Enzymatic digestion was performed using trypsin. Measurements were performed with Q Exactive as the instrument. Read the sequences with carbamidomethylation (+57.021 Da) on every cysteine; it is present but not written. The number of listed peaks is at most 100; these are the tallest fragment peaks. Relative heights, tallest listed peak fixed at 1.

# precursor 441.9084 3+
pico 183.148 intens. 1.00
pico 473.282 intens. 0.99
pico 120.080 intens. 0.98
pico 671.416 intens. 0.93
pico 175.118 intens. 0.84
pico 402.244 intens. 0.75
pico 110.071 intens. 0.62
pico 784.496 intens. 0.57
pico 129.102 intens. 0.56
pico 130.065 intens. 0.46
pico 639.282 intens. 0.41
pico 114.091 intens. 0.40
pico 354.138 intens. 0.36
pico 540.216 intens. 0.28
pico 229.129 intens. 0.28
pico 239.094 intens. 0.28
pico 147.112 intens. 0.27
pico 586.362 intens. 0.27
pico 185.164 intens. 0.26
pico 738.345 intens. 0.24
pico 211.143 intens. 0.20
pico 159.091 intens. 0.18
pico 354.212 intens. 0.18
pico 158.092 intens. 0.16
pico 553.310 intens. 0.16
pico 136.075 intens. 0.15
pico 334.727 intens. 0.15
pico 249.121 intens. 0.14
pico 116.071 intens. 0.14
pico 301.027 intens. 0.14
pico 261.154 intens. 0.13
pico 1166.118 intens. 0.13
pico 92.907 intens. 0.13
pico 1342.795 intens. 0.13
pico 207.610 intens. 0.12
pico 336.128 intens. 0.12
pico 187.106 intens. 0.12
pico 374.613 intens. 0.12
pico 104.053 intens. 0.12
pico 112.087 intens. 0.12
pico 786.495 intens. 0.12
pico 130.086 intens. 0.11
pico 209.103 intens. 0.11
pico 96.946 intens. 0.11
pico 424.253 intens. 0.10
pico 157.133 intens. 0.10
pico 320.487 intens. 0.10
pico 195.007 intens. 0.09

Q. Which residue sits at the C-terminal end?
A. Arginine, written R.

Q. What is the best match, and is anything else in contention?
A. SEHWVVIAGVAR
ID confidence: very strong

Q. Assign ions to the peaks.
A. 110.071 is immonium H, 112.087 is immonium R-NH3, 158.092 is y1-NH3, 159.091 is immonium W, 175.118 is y1, 229.129 is y2-NH3, 336.128 is b3-H2O, 354.138 is b3, 402.244 is y4, 473.282 is y5, 540.216 is b4, 586.362 is y6, 639.282 is b5, 738.345 is b6, 784.496 is y8

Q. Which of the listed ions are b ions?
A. b3, b4, b5 and b6.

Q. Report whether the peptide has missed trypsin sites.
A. Zero missed sites.

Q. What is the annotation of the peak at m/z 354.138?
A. m/z 354.138 is due to b3, that is, the first 3 residues (SEH), charge 1+.